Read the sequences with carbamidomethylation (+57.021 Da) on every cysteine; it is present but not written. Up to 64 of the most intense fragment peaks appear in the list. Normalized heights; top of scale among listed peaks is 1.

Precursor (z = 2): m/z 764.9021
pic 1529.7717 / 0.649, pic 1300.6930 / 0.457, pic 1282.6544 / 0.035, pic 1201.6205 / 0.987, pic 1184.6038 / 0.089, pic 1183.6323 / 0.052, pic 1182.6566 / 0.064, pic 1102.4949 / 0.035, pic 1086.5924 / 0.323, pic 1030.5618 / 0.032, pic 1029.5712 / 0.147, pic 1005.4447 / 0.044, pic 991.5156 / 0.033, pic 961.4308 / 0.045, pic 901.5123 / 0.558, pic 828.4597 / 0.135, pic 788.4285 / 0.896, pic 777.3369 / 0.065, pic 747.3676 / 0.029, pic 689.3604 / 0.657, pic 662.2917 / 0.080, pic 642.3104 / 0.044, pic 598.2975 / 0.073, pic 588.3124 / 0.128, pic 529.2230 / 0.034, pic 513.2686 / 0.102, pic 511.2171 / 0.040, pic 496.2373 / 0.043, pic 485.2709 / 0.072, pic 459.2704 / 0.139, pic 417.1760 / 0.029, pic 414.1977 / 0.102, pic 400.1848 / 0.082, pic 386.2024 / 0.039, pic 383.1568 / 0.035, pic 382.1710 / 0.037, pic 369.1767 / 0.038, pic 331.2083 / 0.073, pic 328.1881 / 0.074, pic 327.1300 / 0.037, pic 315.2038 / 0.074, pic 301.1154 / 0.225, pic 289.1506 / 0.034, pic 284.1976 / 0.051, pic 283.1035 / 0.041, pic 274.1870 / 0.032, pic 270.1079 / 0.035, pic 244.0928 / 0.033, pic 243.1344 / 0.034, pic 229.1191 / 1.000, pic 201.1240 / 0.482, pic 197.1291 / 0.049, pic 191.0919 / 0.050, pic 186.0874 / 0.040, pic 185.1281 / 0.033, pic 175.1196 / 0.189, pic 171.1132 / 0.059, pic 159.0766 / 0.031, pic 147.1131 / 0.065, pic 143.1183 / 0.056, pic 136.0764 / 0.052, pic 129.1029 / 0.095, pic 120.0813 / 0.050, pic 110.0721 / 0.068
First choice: VEVN[Deamidated]GQIVTEQGVR
Estimated confidence: firm, 99%
Runners-up: nothing close
Theoretical neutral mass: 1527.7893 Da; Explained intensity: 71%; Bond coverage: 12 of 13; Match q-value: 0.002; Observed mass: 1527.790 Da
Labelled peaks:
pic 1529.7717 / 0.649 <n/a>, pic 1300.6930 / 0.457 <y12>, pic 1282.6544 / 0.035 <n/a>, pic 1201.6205 / 0.987 <y11>, pic 1184.6038 / 0.089 <y11-NH3>, pic 1183.6323 / 0.052 <n/a>, pic 1182.6566 / 0.064 <n/a>, pic 1102.4949 / 0.035 <n/a>, pic 1086.5924 / 0.323 <y10>, pic 1030.5618 / 0.032 <n/a>, pic 1029.5712 / 0.147 <y9>, pic 1005.4447 / 0.044 <n/a>, pic 991.5156 / 0.033 <n/a>, pic 961.4308 / 0.045 <n/a>, pic 901.5123 / 0.558 <y8>, pic 828.4597 / 0.135 <n/a>, pic 788.4285 / 0.896 <y7>, pic 777.3369 / 0.065 <n/a>, pic 747.3676 / 0.029 <n/a>, pic 689.3604 / 0.657 <y6>, pic 662.2917 / 0.080 <n/a>, pic 642.3104 / 0.044 <n/a>, pic 598.2975 / 0.073 <n/a>, pic 588.3124 / 0.128 <y5>, pic 529.2230 / 0.034 <n/a>, pic 513.2686 / 0.102 <n/a>, pic 511.2171 / 0.040 <n/a>, pic 496.2373 / 0.043 <n/a>, pic 485.2709 / 0.072 <n/a>, pic 459.2704 / 0.139 <y4>, pic 417.1760 / 0.029 <n/a>, pic 414.1977 / 0.102 <int N[Deamidated]GQI>, pic 400.1848 / 0.082 <int VN[Deamidated]GQ>, pic 386.2024 / 0.039 <y7-NH3++>, pic 383.1568 / 0.035 <n/a>, pic 382.1710 / 0.037 <n/a>, pic 369.1767 / 0.038 <n/a>, pic 331.2083 / 0.073 <y3>, pic 328.1881 / 0.074 <b3>, pic 327.1300 / 0.037 <n/a>, pic 315.2038 / 0.074 <n/a>, pic 301.1154 / 0.225 <int N[Deamidated]GQ>, pic 289.1506 / 0.034 <n/a>, pic 284.1976 / 0.051 <n/a>, pic 283.1035 / 0.041 <n/a>, pic 274.1870 / 0.032 <y2>, pic 270.1079 / 0.035 <n/a>, pic 244.0928 / 0.033 <n/a>, pic 243.1344 / 0.034 <n/a>, pic 229.1191 / 1.000 <b2>, pic 201.1240 / 0.482 <a2>, pic 197.1291 / 0.049 <n/a>, pic 191.0919 / 0.050 <n/a>, pic 186.0874 / 0.040 <int GQ>, pic 185.1281 / 0.033 <n/a>, pic 175.1196 / 0.189 <y1>, pic 171.1132 / 0.059 <n/a>, pic 159.0766 / 0.031 <n/a>, pic 147.1131 / 0.065 <n/a>, pic 143.1183 / 0.056 <n/a>, pic 136.0764 / 0.052 <n/a>, pic 129.1029 / 0.095 <n/a>, pic 120.0813 / 0.050 <n/a>, pic 110.0721 / 0.068 <n/a>

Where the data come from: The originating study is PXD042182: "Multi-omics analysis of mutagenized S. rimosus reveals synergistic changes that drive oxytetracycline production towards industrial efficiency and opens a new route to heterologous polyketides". The sample originates from Streptomyces rimosus subsp. rimosus. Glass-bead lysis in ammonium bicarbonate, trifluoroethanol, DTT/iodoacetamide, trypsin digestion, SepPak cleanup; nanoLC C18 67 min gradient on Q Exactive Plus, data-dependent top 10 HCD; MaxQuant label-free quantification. Sample conditions: material: cells. Protease for the digest: trypsin. Where isotope peaks gave a fragment's charge, it was converted to its singly charged m/z.